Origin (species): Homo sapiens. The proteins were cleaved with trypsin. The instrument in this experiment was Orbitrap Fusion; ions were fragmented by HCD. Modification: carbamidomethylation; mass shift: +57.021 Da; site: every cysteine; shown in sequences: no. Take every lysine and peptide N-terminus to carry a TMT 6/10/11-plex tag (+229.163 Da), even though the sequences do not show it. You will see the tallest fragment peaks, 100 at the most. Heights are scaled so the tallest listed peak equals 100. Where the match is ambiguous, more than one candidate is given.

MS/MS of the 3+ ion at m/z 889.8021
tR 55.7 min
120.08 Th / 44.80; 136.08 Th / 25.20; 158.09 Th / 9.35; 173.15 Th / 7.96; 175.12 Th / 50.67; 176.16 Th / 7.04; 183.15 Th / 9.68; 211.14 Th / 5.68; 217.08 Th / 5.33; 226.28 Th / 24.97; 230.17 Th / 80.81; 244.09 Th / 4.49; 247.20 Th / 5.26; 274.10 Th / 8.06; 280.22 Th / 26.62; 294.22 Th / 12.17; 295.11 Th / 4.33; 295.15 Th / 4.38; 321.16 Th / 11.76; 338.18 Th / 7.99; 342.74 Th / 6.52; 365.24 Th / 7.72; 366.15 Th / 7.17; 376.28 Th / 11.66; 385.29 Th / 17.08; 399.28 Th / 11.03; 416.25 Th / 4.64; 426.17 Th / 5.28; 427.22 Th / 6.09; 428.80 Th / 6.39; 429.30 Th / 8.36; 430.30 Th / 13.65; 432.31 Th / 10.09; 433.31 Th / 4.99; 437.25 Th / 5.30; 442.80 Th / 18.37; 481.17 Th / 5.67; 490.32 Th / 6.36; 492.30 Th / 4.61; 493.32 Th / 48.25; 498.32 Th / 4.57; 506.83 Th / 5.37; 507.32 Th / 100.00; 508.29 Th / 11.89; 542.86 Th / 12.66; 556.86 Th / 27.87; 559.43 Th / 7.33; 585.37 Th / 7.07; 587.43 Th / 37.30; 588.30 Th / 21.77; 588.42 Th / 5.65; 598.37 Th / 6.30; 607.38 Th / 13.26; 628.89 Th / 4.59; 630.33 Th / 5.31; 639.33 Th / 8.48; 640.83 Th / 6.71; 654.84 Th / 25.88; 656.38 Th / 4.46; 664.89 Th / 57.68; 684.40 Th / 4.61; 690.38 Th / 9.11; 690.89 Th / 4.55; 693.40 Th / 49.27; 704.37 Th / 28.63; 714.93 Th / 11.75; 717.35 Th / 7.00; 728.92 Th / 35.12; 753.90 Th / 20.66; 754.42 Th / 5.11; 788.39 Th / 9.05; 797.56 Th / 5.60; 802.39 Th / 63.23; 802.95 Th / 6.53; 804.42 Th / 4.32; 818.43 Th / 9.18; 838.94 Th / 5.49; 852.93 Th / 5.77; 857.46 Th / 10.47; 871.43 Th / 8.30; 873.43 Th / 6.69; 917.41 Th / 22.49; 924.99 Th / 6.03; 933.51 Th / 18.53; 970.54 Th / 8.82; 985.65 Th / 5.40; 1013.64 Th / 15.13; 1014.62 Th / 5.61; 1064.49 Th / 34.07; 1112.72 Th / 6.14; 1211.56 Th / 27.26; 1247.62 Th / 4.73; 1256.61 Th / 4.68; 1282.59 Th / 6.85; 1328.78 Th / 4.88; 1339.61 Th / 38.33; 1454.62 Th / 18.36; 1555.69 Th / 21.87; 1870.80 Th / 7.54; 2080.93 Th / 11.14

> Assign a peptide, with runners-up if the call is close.
KPISEVTDGAFFDYMAVYR
Estimated probability: 99%
Competing matches: none close

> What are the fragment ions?
175.12 = y(1), 338.18 = y(2), 437.25 = y(3), 639.33 = y(5), 802.39 = y(6), 917.41 = y(7), 1064.49 = y(8), 1211.56 = y(9), 1282.59 = y(10), 1339.61 = y(11), 1555.69 = y(13), 587.43 = b(1), 294.22 = b(1)²⁺, 342.74 = b(2)²⁺, 399.28 = b(3)²⁺, 442.80 = b(4)²⁺, 1013.64 = b(5), 507.32 = b(5)²⁺, 556.86 = b(6)²⁺, 607.38 = b(7)²⁺, 1328.78 = b(8), 664.89 = b(8)²⁺, 693.40 = b(9)²⁺, 728.92 = b(10)²⁺, 158.09 = y(1)-NH3, 321.16 = y(2)-NH3, 498.32 = b(5)-H2O²⁺, 598.37 = b(7)-H2O²⁺, 656.38 = b(8)-NH3²⁺, 684.40 = b(9)-H2O²⁺, 924.99 = b(13)-NH3²⁺, 559.43 = a(1), 985.65 = a(5), 183.15 = int(PI-CO), 211.14 = int(PI), 217.08 = int(SE), 244.09 = int(DGA), 274.10 = int(TDG), 295.11 = int(YM), 295.15 = int(FF), 366.15 = int(YMA), 427.22 = int(PISE), 481.17 = int(DYMA), 120.08 = imm F, 136.08 = imm Y, 230.17 = intact tag